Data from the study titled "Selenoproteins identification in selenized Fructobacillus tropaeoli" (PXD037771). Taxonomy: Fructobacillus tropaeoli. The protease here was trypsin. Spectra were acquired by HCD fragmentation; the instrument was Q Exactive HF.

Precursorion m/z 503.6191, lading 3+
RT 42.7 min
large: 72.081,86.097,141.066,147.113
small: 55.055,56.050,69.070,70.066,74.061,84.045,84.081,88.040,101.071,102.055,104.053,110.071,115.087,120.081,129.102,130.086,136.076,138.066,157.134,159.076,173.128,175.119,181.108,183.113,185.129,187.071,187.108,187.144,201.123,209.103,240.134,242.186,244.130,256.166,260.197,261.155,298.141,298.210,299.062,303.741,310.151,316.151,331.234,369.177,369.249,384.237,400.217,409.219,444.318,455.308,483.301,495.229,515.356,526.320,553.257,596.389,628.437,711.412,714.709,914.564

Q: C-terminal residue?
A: That is lysine (K).

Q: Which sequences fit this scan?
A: ADVTAHANTIALAIK
Confidence: 99%

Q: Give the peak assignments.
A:
m/z 72.081: immonium V
m/z 74.061: y1++
m/z 84.081: immonium K-NH3
m/z 86.097: immonium L/I
m/z 88.040: immonium D
m/z 110.071: immonium H
m/z 129.102: y1-H2O
m/z 130.086: y1-NH3
m/z 147.113: y1
m/z 157.134: int. IA-CO
m/z 159.076: a2
m/z 173.128: int. VT-CO
m/z 181.108: int. AH-CO
m/z 183.113: int. VT-H2O
m/z 185.129: int. IA
m/z 187.071: b2
m/z 201.123: int. VT
m/z 209.103: int. AH
m/z 242.186: y2-H2O
m/z 256.166: int. ALA
m/z 260.197: y2
m/z 298.141: b6++
m/z 298.210: int. IAL
m/z 310.151: int. TAH
m/z 316.151: int. DVT
m/z 331.234: y3
m/z 369.177: b4-H2O
m/z 369.249: int. IALA
m/z 400.217: int. ANTI
m/z 409.219: int. VTAH
m/z 444.318: y4
m/z 515.356: y5
m/z 526.320: y10++
m/z 628.437: y6
m/z 914.564: y9

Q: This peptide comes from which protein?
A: NAD(FAD)-dependent dehydrogenase (FTRO_0031440, A0A3F3H2P6), residues 399 to 413 (shared; other genes: 1).

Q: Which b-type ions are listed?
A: b2 and b6.

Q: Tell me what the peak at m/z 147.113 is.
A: m/z 147.113 is y1: the last residue (K), charge 1+.

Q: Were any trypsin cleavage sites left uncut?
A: No missed cleavages.